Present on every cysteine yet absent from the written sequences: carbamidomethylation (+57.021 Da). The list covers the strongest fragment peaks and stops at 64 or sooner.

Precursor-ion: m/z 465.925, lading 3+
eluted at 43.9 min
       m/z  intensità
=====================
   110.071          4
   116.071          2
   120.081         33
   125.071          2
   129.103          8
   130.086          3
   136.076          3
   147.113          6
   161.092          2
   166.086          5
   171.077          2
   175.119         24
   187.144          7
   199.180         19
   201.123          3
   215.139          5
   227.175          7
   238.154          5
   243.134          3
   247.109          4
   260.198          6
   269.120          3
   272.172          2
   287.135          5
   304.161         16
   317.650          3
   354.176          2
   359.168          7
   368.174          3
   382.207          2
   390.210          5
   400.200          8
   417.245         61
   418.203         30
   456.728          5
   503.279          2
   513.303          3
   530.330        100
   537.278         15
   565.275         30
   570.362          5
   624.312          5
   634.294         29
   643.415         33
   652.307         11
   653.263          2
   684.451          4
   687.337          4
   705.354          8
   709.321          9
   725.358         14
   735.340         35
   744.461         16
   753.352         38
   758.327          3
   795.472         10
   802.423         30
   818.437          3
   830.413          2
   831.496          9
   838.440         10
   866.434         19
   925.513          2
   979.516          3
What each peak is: 175.119: y_1 +R | 304.161: y_2 +E | 417.245: y_3 +L | 530.330: y_4 +L | 643.415: y_5 +L | 744.461: y_6 +T | 831.496: y_7 +S | 418.203: b_4 | 565.275: b_5 +F | 652.307: b_6 +S | 753.352: b_7 +T | 866.434: b_8 +L | 979.516: b_9 +L | 287.135: y_2-17 | 513.303: y_4-17 | 634.294: b_6-18 | 317.650: b_6-18^2 | 735.340: b_7-18 | 368.174: b_7-18^2 | 390.210: a_4 | 537.278: a_5 | 624.312: a_6 | 725.358: a_7 | 838.440: a_8 | 187.144: TL-28 internal | 199.180: LL-28 internal | 215.139: TL internal | 227.175: LL internal | 243.134: LE internal | 120.081: immonium F
Candidate peptides:
1. RSSSFSTLLLER | 99%
Mods: none
Molecular formula: C60H102N18O20
Share of listed intensity explained: 78%
Backbone bonds with an ion: 8 of 11
Organism: Sordaria macrospora
Measured neutral mass: 1394.753 Da

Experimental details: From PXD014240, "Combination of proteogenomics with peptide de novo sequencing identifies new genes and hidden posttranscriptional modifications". The sample was sourced from Sordaria macrospora. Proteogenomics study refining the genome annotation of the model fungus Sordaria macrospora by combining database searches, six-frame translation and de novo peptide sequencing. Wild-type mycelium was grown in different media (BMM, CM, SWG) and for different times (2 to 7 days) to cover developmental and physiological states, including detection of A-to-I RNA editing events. Sample conditions: strain: R19027 (wild type); genotype: wild type; genome: PRJNA391581; material: mycelium; time: 7 days; medium: BMM liquid medium; method: trypsin digestion, pH 8. The proteins underwent trypsin digestion.